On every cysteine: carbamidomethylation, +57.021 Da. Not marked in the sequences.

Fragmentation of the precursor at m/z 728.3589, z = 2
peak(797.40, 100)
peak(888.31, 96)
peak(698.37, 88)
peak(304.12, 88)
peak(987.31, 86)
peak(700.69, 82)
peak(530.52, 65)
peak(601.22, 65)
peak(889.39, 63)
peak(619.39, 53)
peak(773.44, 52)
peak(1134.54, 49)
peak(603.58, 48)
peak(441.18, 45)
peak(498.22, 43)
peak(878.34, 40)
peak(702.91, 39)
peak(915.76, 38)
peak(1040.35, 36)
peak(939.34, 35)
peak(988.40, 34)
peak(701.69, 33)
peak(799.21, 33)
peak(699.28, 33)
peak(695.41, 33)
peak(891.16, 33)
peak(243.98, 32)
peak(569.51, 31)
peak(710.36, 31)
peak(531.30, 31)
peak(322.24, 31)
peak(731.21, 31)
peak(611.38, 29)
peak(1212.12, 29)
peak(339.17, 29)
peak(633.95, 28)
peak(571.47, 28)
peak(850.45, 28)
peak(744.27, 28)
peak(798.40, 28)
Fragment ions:
* 498.22 = y4+
* 611.38 = y5+ +L
* 698.37 = y6+ +S
* 797.40 = y7+ +V
* 1040.35 = y9+ +GW
* 243.98 = b3+ +AGD
* 699.28 = y6+ 13C
* 798.40 = y7+ 13C
Proposed sequence: AGDGDGWVSLAELR[+10.0083] - 0.85
Mods: a heavy SILAC label on R14; Formula: C56[13C]6H96N14[15N]4O22; Precursor error: +0.2 ppm; Explained intensity: 21%; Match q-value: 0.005; Precursor neutral mass: 1454.703 Da; Stretches of unproven order: A1-D3, G4-D5, G6-W7, A11-R14

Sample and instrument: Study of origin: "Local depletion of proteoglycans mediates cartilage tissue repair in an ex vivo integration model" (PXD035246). Sample species: Sus scrofa domesticus. enzyme=trypsin. Instrument: Orbitrap Fusion Lumos; fragmentation: HCD. MS2 resolution: low (0.5 m/z tolerance).